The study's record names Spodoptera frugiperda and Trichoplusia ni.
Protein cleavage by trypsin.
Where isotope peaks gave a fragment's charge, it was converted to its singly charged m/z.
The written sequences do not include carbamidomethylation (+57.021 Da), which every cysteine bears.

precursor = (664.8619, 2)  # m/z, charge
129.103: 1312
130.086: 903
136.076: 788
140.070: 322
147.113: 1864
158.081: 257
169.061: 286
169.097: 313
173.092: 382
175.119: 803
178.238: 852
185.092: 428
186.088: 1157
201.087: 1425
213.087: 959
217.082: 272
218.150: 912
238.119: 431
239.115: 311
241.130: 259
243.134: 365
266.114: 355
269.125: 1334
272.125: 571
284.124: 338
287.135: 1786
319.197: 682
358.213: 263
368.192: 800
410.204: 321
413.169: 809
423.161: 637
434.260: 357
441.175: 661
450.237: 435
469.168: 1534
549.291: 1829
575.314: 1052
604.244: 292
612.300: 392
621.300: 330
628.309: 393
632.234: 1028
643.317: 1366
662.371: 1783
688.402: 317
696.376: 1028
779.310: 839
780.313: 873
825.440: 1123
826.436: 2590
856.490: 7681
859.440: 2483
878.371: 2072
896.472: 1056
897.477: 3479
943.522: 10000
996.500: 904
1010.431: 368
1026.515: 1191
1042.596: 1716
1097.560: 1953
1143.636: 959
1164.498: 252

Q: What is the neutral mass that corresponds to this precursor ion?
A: 1327.709 Da, where the mass equals 2 times (m/z − 1.00728).

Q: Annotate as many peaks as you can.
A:
175.119: y1+ +R
575.314: y5+
688.402: y6+ +I
856.490: y8+ +PA
943.522: y9+ +S
1042.596: y10+ +V
1143.636: y11+ +T
186.088: b2+ +AN
287.135: b3+ +T
825.440: b9+
169.061: b2-NH3+
269.125: b3-H2O+
368.192: b4-H2O+

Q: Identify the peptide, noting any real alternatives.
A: ANTVSPAIATIDR [almost certain]